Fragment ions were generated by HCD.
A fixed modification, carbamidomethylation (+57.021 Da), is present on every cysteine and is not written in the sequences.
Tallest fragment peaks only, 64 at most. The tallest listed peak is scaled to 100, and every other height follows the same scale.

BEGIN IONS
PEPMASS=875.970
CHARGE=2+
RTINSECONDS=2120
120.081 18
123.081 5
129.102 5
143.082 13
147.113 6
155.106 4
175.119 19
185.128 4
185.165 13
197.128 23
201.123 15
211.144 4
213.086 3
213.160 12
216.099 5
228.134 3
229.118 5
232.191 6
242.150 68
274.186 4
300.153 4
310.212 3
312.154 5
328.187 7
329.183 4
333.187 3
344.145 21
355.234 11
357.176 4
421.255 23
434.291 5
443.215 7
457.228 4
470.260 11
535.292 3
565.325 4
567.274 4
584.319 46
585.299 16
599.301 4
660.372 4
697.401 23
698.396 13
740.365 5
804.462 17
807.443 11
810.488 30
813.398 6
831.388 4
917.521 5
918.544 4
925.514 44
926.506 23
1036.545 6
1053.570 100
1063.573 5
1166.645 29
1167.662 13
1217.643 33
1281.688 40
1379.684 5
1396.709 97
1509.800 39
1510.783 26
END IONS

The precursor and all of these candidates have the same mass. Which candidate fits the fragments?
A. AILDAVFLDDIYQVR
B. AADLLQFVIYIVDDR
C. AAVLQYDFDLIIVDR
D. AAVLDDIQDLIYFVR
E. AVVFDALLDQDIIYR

Choice D, AAVLDDIQDLIYFVR. Matched b and y ions: 3 for A, 2 for B, 6 for C, 15 for D and 2 for E.

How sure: 99%
Peak assignments: 175.119 [y1] | 274.186 [y2] | 421.255 [y3] | 584.319 [y4] | 697.401 [y5] | 810.488 [y6] | 925.514 [y7] | 1053.570 [y8] | 1281.688 [y10] | 1396.709 [y11] | 1509.800 [y12] | 143.082 [b2] | 242.150 [b3] | 355.234 [b4] | 470.260 [b5] | 1379.684 [y11-NH3] | 567.274 [b6-H2O] | 185.165 [internal-VL-CO] | 201.123 [internal-LD-CO] | 213.160 [internal-VL] | 229.118 [internal-LD] | 328.187 [internal-VLD] | 344.145 [internal-LDD] | 357.176 [internal-DIQ] | 443.215 [internal-VLDD] | 457.228 [internal-LDDI] | 120.081 [imm F]